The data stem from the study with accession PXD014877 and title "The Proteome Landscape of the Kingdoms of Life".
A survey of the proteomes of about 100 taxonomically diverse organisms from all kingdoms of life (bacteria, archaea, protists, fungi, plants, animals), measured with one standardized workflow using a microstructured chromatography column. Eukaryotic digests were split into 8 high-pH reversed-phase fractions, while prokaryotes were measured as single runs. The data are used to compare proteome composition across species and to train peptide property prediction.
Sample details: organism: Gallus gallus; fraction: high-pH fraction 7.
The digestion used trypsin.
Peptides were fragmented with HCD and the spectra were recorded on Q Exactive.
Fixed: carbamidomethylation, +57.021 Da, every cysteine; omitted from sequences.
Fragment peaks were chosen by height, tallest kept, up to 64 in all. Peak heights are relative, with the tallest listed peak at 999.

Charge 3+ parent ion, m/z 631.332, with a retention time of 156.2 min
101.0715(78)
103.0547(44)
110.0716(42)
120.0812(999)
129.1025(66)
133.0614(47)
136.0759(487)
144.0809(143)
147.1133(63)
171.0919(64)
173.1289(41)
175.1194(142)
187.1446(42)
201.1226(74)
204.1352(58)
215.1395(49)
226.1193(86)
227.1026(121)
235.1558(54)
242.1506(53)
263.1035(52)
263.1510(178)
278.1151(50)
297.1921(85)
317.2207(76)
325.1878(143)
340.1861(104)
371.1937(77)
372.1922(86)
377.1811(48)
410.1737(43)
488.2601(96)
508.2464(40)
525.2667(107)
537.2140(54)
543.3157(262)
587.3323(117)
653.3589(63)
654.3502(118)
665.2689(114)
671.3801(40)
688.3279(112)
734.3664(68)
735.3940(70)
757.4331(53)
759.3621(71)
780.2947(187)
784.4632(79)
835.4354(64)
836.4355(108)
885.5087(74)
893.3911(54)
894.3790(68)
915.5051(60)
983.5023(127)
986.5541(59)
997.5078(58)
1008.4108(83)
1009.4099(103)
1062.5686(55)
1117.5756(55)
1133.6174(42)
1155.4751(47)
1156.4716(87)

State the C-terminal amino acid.
Lysine (K)

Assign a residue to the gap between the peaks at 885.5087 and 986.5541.
The spacing comes out at 101.0454. That corresponds to threonine (T), residue mass 101.0477.

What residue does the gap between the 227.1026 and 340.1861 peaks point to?
That is a gap of 113.0835, so it matches leucine or isoleucine (L/I) (residue mass 113.0841).

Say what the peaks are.
147.1133: y1; 204.1352: y2; 317.2207: y3; 543.3157: y5; 671.3801: y6; 784.4632: y7; 885.5087: y8; 986.5541: y9; 1133.6174: y10; 227.1026: b2; 340.1861: b3; 525.2667: b5; 688.3279: b6; 759.3621: b7; 129.1025: y1-H2O; 263.1510: y5-H2O 2+; 653.3589: y6-H2O; 654.3502: y6-NH3; 508.2464: b5-NH3; 187.1446: internal-TI-CO; 215.1395: internal-TI; 226.1193: internal-QP; 242.1506: internal-IQ; 278.1151: internal-NY; 101.0715: immonium Q; 120.0812: immonium F; 136.0759: immonium Y

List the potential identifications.
* PEIANYAFTTIQPELGK: 99%